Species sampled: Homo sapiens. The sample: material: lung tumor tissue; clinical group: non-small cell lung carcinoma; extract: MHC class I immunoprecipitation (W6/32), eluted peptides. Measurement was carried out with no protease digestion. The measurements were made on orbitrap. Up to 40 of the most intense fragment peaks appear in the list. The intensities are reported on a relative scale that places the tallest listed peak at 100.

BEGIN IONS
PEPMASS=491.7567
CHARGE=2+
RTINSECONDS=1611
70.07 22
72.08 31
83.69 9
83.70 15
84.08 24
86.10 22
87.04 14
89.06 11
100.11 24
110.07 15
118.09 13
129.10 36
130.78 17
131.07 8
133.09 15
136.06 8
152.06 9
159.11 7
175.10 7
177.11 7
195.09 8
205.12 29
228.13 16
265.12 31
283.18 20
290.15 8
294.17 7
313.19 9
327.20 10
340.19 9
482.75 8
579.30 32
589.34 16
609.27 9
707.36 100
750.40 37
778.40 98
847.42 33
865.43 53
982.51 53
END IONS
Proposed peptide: HRIGDQASV
Match probability: 0.99
Not ruled out: none found
Monoisotopic mass: 981.4992 Da
Mass error: -0.4 ppm
Intensity explained: 60%
Cleavages seen: 5 of 8
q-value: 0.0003
Protein: Nesprin-1 (SYNE1, Q8NF91)
Order taken from the database: H1-R2, I3-D5
Peak labels: imm(V) (72.08); imm(L/I) (86.10); imm(H) (110.07); y1 (118.09); y2 (205.12); b5(2+) (290.15); b2 (294.17); p-H2O(2+) (482.75); b5 (579.30); b6 (707.36); a7 (750.40); b7 (778.40); b8-H2O (847.42); b8 (865.43); p (982.51)